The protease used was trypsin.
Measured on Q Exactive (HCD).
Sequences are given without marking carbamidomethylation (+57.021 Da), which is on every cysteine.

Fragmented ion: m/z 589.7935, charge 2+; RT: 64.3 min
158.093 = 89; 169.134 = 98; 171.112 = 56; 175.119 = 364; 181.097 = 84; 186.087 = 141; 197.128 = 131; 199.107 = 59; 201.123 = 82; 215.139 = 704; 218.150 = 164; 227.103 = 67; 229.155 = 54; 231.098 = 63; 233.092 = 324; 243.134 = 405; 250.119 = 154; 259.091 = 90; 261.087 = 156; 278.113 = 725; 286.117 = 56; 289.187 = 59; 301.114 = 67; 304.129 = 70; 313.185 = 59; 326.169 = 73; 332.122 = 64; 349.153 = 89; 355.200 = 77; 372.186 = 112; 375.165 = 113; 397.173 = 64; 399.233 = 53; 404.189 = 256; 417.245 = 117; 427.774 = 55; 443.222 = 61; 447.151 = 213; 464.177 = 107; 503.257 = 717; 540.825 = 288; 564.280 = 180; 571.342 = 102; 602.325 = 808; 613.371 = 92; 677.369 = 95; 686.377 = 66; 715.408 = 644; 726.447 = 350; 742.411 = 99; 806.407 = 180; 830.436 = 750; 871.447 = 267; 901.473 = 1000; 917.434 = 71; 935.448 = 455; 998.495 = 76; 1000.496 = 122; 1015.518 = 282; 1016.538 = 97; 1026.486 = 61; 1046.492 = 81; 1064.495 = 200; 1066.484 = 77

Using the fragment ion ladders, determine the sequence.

Converting the precursor at m/z 589.7935 (2+) to neutral mass gives 1177.572 Da.

y series, reading in from the C-terminus, initial value water plus a proton (19.018):
y1 175.119: +156.101 = R
y3 404.189: +229.070 = possibly D + N (order not shown)
y4 503.257: +99.068 = V
y5 602.325: +99.068 = V
y6 715.408: +113.083 = L/I
y7 830.436: +115.028 = D
y8 901.473: +71.037 = A
y9 1015.518: +114.045 = N
Remainder from the last y ion to MH+: 163.06 = Y

We read the b series from the N-terminus, starting from a proton (1.007):
b2 278.113: +277.106 = possibly N + Y (order not shown)
b3 349.153: +71.040 = A
b4 464.177: +115.024 = D

Combined: YNADLVV{229.070}R. These steps give only the mass of each gap. L = Leu or Ile.

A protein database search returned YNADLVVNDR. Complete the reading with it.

ND weighs 229.070, for the gap of 229.070.
Whole peptide: calculated 1177.573 Da, measured 1177.572.

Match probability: 99%
Annotated peaks: y1 (175.12), y3 (404.19), y4 (503.26), y5 (602.33), y6 (715.41), y7 (830.44), y8 (901.47), y9 (1015.52), b2 (278.11), b3 (349.15), b4 (464.18), y1-NH3 (158.09), y9-NH3 (998.50), b2-NH3 (261.09), b3-NH3 (332.12), b4-NH3 (447.15), a2 (250.12), int. NA (186.09), int. NAD (301.11), int. VVN (313.19)